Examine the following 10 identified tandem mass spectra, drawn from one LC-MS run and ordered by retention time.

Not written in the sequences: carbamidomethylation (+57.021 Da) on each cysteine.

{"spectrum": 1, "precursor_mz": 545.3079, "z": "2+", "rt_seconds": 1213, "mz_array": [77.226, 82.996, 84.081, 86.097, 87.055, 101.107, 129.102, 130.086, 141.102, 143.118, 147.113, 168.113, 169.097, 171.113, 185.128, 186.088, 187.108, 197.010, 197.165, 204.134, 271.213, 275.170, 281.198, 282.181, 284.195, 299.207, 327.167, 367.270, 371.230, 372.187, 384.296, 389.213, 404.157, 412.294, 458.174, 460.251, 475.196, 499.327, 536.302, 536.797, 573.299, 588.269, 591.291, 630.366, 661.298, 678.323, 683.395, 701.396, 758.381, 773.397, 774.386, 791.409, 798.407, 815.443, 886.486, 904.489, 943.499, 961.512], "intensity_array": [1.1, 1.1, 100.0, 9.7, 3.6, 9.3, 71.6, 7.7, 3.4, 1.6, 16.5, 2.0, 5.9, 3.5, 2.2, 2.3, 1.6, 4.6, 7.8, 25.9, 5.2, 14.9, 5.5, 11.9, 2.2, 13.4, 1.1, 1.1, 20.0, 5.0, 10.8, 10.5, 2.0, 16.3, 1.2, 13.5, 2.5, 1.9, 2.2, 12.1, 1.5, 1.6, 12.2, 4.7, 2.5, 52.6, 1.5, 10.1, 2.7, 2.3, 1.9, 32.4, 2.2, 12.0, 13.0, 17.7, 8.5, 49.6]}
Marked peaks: K-17 immonium = 84.081; y1-18 = 129.102; y7 = 678.323; y10 = 961.512; y8 = 791.409; y2 = 204.134; int. GLLS = 371.230; y9 = 904.489; y1 = 147.113; b4 = 412.294; y3 = 275.170; y5 = 460.251; b3 = 299.207; b9 = 886.486; y6 = 591.291; precursor-17^2+ = 536.797; b8 = 815.443; b3-17 = 282.181; a4 = 384.296; y4 = 389.213; b7 = 701.396; L/I immonium = 86.097; a1 = 101.107; b10 = 943.499; y1-17 = 130.086; b2-17 = 169.097; b3-18 = 281.198; a3 = 271.213; y4-17 = 372.187; b6 = 630.366; N immonium = 87.055; int. GL = 171.113; y7-17 = 661.298; y8-18 = 773.397; int. AN = 186.088; precursor-18^2+ = 536.302; int. GLL = 284.195; b2-18 = 168.113; int. SMAN = 404.157; b5 = 499.327; y8-17 = 774.386; int. GL-28 = 143.118; y2-17 = 187.108; b7-18 = 683.395
Proposed sequence: KGLLSMANAGK - 99%
Theoretical neutral mass: 1088.6012 Da; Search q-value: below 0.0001; Protein match: Peptidyl-prolyl cis-trans isomerase (SMACR_07541, A0A8S8ZZB6); Observed mass: 1088.601 Da

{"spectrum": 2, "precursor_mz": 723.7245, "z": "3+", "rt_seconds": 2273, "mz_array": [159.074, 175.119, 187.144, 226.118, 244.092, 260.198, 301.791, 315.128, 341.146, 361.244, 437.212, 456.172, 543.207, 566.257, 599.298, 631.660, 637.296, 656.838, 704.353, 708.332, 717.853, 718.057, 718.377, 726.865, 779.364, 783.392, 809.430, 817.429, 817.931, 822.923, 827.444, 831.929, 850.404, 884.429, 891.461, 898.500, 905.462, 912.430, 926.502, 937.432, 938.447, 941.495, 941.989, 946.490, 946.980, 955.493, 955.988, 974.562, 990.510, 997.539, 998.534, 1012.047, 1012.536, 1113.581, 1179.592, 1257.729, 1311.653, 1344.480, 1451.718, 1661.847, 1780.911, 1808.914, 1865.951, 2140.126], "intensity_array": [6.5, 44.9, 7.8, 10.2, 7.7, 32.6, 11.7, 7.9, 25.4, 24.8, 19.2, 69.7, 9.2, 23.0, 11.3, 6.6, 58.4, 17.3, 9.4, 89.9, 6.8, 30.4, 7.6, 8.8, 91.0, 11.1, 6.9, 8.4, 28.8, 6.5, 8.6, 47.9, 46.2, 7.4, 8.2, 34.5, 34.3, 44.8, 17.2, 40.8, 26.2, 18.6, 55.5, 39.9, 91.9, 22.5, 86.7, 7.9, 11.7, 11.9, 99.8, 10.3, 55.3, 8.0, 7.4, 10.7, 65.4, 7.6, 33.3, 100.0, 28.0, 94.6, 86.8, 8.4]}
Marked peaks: b15 = 1661.847; y18-17^2+ = 998.534; b16 = 1808.914; b17-17^2+ = 946.980; b8 = 912.430; b17-18^2+ = 946.490; b13 = 1451.718; y2 = 260.198; precursor-17^3+ = 718.057; y3 = 361.244; b17^2+ = 955.493; b7 = 783.392; y11 = 1257.729; b18^2+ = 1012.047; b13-17^2+ = 717.853; b15-17^2+ = 822.923
Proposed sequence: RGHVFGEEQRPGTPLFTIK - 90%
Theoretical neutral mass: 2168.1491 Da; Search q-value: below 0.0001; Protein match: Elongation factor 2 (SMACR_00852, A0A8S9A7J5); Observed mass: 2168.152 Da

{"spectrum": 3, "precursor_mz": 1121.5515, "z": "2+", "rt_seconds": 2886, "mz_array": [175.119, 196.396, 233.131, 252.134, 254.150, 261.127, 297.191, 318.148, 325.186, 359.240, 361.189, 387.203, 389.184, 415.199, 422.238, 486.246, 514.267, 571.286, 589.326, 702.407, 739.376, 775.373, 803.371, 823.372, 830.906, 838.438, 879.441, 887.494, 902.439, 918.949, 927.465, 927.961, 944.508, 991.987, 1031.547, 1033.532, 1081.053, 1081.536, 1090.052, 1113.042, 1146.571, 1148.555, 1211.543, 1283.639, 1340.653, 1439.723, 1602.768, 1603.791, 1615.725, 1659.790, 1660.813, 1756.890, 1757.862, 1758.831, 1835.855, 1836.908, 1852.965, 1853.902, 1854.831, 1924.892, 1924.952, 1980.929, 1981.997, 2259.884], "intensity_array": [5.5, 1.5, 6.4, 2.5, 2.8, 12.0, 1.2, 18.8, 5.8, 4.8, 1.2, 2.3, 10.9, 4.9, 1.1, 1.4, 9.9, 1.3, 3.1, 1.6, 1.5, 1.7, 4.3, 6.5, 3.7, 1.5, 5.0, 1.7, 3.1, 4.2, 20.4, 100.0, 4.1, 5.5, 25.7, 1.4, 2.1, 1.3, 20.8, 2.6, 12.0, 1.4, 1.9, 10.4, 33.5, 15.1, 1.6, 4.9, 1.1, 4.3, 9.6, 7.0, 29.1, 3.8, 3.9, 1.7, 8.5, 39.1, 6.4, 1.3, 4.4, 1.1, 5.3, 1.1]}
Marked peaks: y18 = 1853.902; y13 = 1340.653; y10 = 1031.547; y18^2+ = 927.465; b3 = 318.148; y14 = 1439.723; y11 = 1146.571; b2 = 261.127; b4 = 389.184; y12 = 1283.639; int. PPGYV = 514.267; y17 = 1756.890; a2 = 233.131; b4-64 = 325.186; y1 = 175.119; y20 = 1981.997; int. PPGY = 415.199; y3 = 359.240; y19 = 1924.952; b8 = 803.371; y16 = 1659.790; y18-17^2+ = 918.949; y9 = 944.508; y5 = 589.326; b9 = 902.439; b3-64 = 254.150; precursor-17^2+ = 1113.042; int. PPG = 252.134; b12 = 1211.543; y8 = 887.494; y18-17 = 1836.908; y15 = 1602.768; y6 = 702.407; b8-64 = 739.376; b5 = 486.246; int. PPGYVG = 571.286; a4 = 361.189; b5-64 = 422.238
Proposed sequence: M(ox)IGAPPGYVGHDSGGQLTEALR - 99%
Theoretical neutral mass: 2241.0848 Da; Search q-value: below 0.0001; Protein match: Clp R domain-containing protein (SMACR_08097, A0A8S8ZQW4); Observed mass: 2241.088 Da

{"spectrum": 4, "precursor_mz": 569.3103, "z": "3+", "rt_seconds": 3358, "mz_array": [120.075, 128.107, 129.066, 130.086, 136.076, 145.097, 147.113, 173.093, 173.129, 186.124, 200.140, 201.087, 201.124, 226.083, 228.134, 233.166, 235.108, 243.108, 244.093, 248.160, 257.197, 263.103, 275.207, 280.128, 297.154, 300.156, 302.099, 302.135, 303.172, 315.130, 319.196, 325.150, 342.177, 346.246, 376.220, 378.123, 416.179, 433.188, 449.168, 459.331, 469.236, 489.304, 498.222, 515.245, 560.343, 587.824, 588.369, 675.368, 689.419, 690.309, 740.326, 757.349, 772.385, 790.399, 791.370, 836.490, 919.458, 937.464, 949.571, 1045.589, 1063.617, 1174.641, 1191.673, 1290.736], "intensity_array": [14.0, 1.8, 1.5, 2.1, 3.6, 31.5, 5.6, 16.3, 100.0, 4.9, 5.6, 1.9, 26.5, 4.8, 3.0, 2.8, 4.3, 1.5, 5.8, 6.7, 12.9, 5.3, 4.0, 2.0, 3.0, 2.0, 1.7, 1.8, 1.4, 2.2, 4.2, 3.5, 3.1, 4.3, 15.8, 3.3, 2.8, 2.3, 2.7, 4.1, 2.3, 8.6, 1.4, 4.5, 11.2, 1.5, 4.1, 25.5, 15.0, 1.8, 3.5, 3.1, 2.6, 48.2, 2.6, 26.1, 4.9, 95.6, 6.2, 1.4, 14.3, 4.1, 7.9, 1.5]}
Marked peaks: a2 = 145.097; y7 = 836.490; b2 = 173.093; y6 = 689.419; y9 = 1063.617; y2-18 = 257.197; y10 = 1191.673; y8 = 949.571; y1 = 147.113; b5 = 515.245; y3 = 346.246; y4 = 459.331; y5 = 588.369; y10-17 = 1174.641; y2 = 275.207; b7-17 = 740.326; b7 = 757.349; int. NVQ = 342.177; b4 = 416.179; int. AEN = 315.130; y1-17 = 130.086; b3 = 302.135; y11 = 1290.736; y10-17^2+ = 587.824; b5-17 = 498.222; y9-18 = 1045.589
Proposed sequence: TAENVQNLFTEIAKK - 99%
Theoretical neutral mass: 1704.9046 Da; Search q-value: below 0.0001; Protein match: GTP-binding protein ypt5 (SMACR_01582, A0A8S9A339); Observed mass: 1704.909 Da
Probably co-isolated: SLFDDALGATK, 2+, precursor 569.29. Ions: b2 = 201.124; y2 = 248.160; y3 = 319.196; y4 = 376.220; y5 = 489.304; y6 = 560.343; y7 = 675.368; y8 = 790.399; y9 = 937.464

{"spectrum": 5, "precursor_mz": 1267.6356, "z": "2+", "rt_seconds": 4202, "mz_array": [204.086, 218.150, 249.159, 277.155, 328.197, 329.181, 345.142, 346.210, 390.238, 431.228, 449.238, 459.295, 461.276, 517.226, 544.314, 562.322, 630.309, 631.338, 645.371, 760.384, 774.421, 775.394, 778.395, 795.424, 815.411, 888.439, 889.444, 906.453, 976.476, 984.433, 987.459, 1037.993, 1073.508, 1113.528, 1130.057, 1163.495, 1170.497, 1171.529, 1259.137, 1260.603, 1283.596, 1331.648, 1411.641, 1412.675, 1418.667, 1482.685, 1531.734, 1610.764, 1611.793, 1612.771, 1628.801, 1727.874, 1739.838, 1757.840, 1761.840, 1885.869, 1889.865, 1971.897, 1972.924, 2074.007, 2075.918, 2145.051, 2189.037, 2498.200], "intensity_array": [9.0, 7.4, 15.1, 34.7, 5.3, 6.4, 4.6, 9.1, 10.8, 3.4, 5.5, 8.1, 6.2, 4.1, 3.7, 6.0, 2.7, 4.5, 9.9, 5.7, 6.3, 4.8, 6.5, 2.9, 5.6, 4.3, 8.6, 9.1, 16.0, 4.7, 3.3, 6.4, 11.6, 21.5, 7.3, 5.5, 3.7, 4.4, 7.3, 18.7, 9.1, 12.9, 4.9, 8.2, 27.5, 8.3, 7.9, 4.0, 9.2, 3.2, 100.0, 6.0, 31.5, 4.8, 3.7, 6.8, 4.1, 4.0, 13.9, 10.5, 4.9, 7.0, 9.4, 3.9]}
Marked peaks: y14 = 1628.801; b2 = 277.155; y15-17 = 1739.838; y12 = 1418.667; y9 = 1113.528; y10 = 1260.603; y8 = 976.476; a2 = 249.159; y17 = 1972.924; y11 = 1331.648; b3 = 390.238; y18 = 2074.007; y5 = 645.371; b19 = 2189.037; y14-17 = 1611.793; y3 = 346.210; b8 = 906.453; y7 = 889.444; y4 = 459.295; y13 = 1531.734; y2 = 218.150; precursor-17^2+ = 1259.137; y19 = 2145.051; b7 = 778.395; y3-17 = 329.181; y6 = 774.421; b4 = 461.276; b5 = 562.322; b7-18 = 760.384; y3-18 = 328.197; int. SEQ = 345.142; b6-18 = 631.338; b8-18 = 888.439; b17 = 1889.865; y14-18 = 1610.764; b5-18 = 544.314
Proposed sequence: YLIATSEQPISAFHSDEWLQAK - 99%
Theoretical neutral mass: 2533.2489 Da; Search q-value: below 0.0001; Protein match: serine--tRNA ligase (SMACR_07013, A0A8S8ZA81); Observed mass: 2533.257 Da

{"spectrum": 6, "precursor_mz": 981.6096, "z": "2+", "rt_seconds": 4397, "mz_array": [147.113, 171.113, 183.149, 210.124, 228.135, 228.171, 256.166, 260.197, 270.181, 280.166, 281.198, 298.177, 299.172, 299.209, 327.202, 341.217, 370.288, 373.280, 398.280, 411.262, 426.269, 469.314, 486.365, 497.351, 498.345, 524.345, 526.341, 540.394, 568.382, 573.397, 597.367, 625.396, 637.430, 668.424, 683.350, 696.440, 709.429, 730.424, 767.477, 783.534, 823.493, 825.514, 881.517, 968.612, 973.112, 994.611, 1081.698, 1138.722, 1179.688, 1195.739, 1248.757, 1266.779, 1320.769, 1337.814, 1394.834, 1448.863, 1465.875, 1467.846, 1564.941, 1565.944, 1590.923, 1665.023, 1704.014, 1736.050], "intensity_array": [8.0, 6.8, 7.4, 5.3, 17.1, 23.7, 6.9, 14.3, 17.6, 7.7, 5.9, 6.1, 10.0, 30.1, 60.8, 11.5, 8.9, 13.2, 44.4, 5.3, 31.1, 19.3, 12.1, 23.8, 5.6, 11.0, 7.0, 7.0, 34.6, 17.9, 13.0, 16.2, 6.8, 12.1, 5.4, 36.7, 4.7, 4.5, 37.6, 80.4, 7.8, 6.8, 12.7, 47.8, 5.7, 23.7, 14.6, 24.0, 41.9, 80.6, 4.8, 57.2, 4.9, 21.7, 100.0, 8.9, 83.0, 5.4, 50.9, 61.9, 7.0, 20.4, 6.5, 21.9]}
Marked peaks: y15 = 1394.834; y16 = 1465.875; y12 = 1195.739; y7 = 783.534; y17 13C = 1565.944; int. VVAG = 327.202; y13 = 1266.779; y17 = 1564.941; y9 = 968.612; b4 = 398.280; b14 = 1179.688; b9 = 767.477; b8 = 696.440; b6 = 568.382; b3 = 299.209; y11 = 1138.722; b12 = 994.611; b2 = 228.171; y14 = 1337.814; y5 = 573.397; int. AVV = 270.181; int. VAG = 228.135; b7 = 625.396; y10 = 1081.698; y2 = 260.197; y3 = 373.280; b11 = 881.517; y4 = 486.365; int. AVVA = 341.217; int. PLSLL = 524.345; int. IGQ = 299.172; y16-17 = 1448.863; y1 = 147.113; int. PLS-18 = 280.166; int. PLSLLL = 637.430; int. AV = 171.113; int. PLS = 298.177; b3-18 = 281.198; int. PLSL = 411.262; y13-18 = 1248.757; b17-17^2+ = 730.424
Proposed sequence: VKAVVAGAAGGIGQPLSLLLK - 99%
Theoretical neutral mass: 1961.2037 Da; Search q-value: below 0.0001; Protein match: Malate dehydrogenase (SMACR_07106, A0A8S8ZPP0); Observed mass: 1961.205 Da

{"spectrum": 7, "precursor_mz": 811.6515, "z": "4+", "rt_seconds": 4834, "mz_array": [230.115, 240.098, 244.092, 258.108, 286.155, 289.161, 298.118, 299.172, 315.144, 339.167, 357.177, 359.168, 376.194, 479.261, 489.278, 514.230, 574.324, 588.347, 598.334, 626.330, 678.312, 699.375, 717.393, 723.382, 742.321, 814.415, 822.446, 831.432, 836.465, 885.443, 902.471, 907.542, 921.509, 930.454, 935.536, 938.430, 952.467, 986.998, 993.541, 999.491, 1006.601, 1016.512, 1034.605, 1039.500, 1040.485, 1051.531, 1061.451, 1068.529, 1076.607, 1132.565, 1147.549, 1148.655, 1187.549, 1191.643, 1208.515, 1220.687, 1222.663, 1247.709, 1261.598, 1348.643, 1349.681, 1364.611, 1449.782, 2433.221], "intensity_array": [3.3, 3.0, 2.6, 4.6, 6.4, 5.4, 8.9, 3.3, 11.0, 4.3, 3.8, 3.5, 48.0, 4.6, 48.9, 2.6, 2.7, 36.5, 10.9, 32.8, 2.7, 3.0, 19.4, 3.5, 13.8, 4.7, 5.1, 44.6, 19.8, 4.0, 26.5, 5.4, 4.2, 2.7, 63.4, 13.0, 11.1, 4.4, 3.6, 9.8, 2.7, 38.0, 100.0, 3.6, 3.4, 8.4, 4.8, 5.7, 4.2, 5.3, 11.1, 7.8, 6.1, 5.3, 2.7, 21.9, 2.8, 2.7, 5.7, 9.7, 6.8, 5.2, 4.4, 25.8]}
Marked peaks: b9 = 1034.605; b8 = 935.536; y4 = 489.278; y3 = 376.194; y7 = 831.432; y9 = 1016.512; y5 = 588.347; b5 = 626.330; y8 = 902.471; b10 = 1220.687; b7 = 836.465; y6 = 717.393; int. WQ = 315.144; a5 = 598.334; y9-17 = 999.491; int. VW = 286.155; a8 = 907.542; y2 = 289.161; y12 = 1364.611; b4 = 479.261; b12 = 1449.782; y8-17 = 885.443; b6 = 723.382; y3-17 = 359.168; int. QT = 230.115; y6-18 = 699.375; int. NE = 244.092
Proposed sequence: LLDHFPLVVWQTGSGTQSNM(ox)NANEVISNR - 99%
Theoretical neutral mass: 3242.5779 Da; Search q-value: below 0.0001; Protein match: fumarate hydratase (SMACR_05224, A0A8S8ZTA8); Observed mass: 3242.577 Da

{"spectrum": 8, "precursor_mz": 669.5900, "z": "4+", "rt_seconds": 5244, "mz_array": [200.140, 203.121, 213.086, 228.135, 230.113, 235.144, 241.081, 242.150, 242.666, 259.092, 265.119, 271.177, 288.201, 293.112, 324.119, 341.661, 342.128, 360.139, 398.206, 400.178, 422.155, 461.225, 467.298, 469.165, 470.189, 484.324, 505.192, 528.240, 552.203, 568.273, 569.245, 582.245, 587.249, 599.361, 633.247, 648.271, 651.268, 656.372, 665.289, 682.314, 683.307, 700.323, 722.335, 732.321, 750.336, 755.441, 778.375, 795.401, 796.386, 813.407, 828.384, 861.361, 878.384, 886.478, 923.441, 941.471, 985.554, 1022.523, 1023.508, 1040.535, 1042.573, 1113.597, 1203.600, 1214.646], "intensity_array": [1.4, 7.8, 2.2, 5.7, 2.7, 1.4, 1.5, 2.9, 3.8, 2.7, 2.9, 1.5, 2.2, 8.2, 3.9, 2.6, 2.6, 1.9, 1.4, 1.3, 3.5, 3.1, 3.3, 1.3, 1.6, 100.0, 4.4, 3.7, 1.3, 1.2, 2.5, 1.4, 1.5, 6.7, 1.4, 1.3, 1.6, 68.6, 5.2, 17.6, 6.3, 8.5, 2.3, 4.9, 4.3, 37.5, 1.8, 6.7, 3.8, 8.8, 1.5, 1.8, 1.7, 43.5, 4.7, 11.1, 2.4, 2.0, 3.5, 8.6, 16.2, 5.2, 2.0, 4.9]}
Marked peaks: y4 = 484.324; y6 = 656.372; y8 = 886.478; y7 = 755.441; b7-18 = 682.314; y10 = 1042.573; b9 = 941.471; b8 = 813.407; b10 = 1040.535; b7 = 700.323; int. YE = 293.112; y5 = 599.361; b8-18 = 795.401; b7-17 = 683.307; b2 = 228.135; y11 = 1113.597; y12 = 1214.646; y4^2+ = 242.666; b8-17 = 796.386; b5 = 528.240; int. YEE = 422.155; b10-17 = 1023.508; y4-17 = 467.298; int. IQ = 242.150; int. YE-28 = 265.119; int. TAG = 230.113; int. EE = 259.092; int. EET-18 = 342.128; y9 = 985.554; y2 = 288.201; int. DP = 213.086; b10-18 = 1022.523; b11 = 1203.600; int. EET = 360.139; int. EE-18 = 241.081; y2-17 = 271.177; b6-17 = 582.245; a2 = 200.140; b4 = 400.178
Proposed sequence: INGDQATIQVYEETAGVMVGDPVLR - 99%
Theoretical neutral mass: 2674.3272 Da; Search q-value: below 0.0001; Protein match: V-type proton ATPase catalytic subunit A (SMACR_07533, A0A8S8ZUJ3); Observed mass: 2674.331 Da

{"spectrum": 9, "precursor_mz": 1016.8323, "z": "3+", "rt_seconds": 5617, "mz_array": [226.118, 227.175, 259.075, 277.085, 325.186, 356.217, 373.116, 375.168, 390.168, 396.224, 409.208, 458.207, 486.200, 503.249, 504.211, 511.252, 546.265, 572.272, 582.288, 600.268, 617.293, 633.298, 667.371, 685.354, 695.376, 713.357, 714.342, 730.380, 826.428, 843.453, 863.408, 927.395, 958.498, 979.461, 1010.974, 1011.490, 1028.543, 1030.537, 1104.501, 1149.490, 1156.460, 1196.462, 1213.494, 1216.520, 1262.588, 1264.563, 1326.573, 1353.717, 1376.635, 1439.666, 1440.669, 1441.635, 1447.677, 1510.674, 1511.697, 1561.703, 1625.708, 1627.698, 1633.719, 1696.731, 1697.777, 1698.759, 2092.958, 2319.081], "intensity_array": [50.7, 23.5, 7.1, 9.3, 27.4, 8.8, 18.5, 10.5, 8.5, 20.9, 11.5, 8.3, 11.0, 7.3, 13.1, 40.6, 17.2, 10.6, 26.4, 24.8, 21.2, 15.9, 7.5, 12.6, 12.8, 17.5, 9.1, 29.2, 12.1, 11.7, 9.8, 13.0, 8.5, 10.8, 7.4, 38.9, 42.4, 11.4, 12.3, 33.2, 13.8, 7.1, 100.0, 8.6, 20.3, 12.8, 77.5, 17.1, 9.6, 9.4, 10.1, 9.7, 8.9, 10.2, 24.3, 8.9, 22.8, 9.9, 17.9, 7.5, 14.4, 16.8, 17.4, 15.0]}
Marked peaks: y10 = 1213.494; y11 = 1326.573; int. PQ = 226.118; b9 = 1028.543; int. PQVAD = 511.252; y10-64 = 1149.490; b6 = 730.380; int. PQV = 325.186; int. PQVADA = 582.288; b5-17 = 600.268; b2 = 227.175; y14 = 1625.708; b5 = 617.293; int. LNAP = 396.224; b6-17 = 713.357; y4 = 546.265; y5 = 633.298; y21 = 2319.081; y9 = 1156.460; int. LEM(ox)N = 504.211; y7 = 927.395; b7-17 = 826.428; b7 = 843.453; y3 = 409.208; int. M(ox)NL = 375.168; y13 = 1510.674; y12 13C = 1440.669; y12 = 1439.666; int. EM(ox) = 277.085; b3 = 356.217; int. LEM(ox) = 390.168; y15 = 1696.731; y18^2+ = 1010.974; b4 = 503.249; y10-17 = 1196.462; int. EM(ox)-18 = 259.075
Proposed sequence: LLEM(ox)NLLNAPQVADAILGNDM(ox)FSHFDK - 99%
Theoretical neutral mass: 3047.4732 Da; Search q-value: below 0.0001; Protein match: Clathrin heavy chain (SMACR_05963, A0A8S8ZQY1); Observed mass: 3047.475 Da

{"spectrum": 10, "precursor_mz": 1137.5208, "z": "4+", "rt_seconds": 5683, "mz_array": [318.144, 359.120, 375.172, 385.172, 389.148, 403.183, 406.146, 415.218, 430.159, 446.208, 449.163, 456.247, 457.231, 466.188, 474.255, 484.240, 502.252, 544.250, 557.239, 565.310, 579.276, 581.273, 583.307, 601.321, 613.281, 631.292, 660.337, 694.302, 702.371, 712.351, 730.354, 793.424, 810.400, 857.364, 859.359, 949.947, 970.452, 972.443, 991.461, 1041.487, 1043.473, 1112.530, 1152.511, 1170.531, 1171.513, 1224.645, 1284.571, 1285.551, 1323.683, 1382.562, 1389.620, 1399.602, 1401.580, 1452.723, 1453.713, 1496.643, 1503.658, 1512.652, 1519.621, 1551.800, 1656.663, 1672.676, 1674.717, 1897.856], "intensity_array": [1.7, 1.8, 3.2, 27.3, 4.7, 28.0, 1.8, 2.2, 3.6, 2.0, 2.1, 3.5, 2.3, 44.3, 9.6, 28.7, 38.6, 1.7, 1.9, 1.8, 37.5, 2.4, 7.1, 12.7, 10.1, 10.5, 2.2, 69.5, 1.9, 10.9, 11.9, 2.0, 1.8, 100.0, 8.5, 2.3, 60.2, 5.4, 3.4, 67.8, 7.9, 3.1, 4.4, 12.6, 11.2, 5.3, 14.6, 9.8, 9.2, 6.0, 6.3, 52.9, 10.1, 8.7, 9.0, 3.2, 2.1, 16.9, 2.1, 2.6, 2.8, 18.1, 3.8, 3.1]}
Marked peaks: y6 = 857.364; y5 = 694.302; y8 = 1041.487; y7 = 970.452; y11 = 1399.602; y3 = 466.188; b5 = 502.252; y4 = 579.276; b5-18 = 484.240; b4 = 403.183; b4-18 = 385.172; y10 = 1284.571; b6 = 601.321; y9 = 1170.531; b7-18 = 712.351; a5 = 474.255; b6-18 = 583.307; y11-17 = 1382.562; int. CID = 389.148; y9-18 = 1152.511; int. DNEA = 430.159; int. LVEN = 456.247; int. DTVV = 415.218; int. PYNATL = 660.337; y3-17 = 449.163; int. PYNA = 446.208; int. DNE = 359.120
Proposed sequence: VSDTVVEPYNATLSVHQLVENSDETFCIDNEALYDICMR - 90%
Theoretical neutral mass: 4546.0614 Da; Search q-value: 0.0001; Observed mass: 4546.054 Da

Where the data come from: Species: Sordaria macrospora. Conditions of this sample: strain: R19027 (wild type); genotype: wild type; genome: PRJNA391581; material: mycelium; time: 7 days; medium: BMM liquid medium; method: trypsin digestion, pH 8. enzyme=trypsin.